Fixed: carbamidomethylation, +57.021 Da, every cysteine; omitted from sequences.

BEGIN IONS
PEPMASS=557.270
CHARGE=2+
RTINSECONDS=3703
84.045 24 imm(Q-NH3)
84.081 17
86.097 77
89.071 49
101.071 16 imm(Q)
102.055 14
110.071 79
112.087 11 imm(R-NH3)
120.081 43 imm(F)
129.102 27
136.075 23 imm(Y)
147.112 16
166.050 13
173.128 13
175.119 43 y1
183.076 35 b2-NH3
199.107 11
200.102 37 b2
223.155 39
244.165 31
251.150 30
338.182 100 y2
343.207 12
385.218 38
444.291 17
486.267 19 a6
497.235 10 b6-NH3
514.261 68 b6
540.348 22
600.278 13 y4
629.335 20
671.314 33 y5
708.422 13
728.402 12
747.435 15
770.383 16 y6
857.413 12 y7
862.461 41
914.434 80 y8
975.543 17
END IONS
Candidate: AQGSVAFDYR (very high, 99%)
Elemental formula: C49H72N14O16
Monoisotopic mass: 1112.5251 Da
Bond coverage: 7 of 9
Protein's organism: Mus musculus
Measured neutral mass: 1112.525 Da

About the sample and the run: The origin of the sample is Mus musculus. Recorded for this sample: genotype: wild type. Peptides were generated by digestion with trypsin. Instrument = Q Exactive Plus; fragmentation = HCD.